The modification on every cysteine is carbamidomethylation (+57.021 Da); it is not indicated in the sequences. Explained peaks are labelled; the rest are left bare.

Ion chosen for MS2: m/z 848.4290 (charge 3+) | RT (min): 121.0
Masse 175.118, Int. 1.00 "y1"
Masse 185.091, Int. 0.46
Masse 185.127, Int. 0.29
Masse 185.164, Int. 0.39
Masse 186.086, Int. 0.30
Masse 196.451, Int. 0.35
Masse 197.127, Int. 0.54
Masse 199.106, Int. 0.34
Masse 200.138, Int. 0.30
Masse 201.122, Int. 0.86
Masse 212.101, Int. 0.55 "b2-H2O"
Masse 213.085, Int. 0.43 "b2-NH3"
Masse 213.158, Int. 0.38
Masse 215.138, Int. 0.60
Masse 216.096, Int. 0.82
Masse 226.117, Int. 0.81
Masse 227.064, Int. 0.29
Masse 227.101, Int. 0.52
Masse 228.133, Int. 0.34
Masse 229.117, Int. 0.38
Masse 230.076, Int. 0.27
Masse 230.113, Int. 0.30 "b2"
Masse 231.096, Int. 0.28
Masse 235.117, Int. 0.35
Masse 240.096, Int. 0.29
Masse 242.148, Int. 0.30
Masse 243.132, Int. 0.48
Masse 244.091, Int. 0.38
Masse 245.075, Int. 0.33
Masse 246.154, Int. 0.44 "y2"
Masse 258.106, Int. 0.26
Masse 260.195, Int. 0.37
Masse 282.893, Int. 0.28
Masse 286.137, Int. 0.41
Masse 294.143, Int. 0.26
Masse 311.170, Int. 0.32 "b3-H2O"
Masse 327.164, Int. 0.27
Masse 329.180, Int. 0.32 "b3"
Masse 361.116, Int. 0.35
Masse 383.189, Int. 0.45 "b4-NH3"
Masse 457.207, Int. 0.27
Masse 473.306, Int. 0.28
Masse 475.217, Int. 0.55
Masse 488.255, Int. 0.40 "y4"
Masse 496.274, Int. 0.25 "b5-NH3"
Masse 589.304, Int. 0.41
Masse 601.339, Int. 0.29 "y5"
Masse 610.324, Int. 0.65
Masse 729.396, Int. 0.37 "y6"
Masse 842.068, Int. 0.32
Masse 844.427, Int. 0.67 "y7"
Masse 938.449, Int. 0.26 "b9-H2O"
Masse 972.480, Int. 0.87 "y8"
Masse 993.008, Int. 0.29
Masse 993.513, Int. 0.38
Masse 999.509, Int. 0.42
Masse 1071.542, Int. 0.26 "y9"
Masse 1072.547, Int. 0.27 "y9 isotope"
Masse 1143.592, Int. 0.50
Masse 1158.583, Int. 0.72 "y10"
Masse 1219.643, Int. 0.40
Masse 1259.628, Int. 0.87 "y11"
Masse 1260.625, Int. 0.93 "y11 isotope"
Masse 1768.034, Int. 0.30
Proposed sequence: QTVALEDAQSQLTSVQDQLNQAR
P(correct): 99%
Calculated mass: 2542.2623 Da; Matched intensity: 36%; Backbone bonds with an ion: 12 of 22; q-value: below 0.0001; Protein match: Rab GTPase-binding effector protein 1 (RABEP1, A0A671VKN7); Protein positions: 63-85; Species: Sparus aurata; Measured neutral mass: 2542.265 Da; Residues the ladder does not order: Q1-T2, A4-L12, N20-Q21

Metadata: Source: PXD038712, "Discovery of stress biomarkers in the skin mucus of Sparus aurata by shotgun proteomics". The sample was obtained from Sparus aurata. Recorded for this sample: material: skin mucus; treatment: hypoxia. The protease here was trypsin. Source instrument: Q Exactive.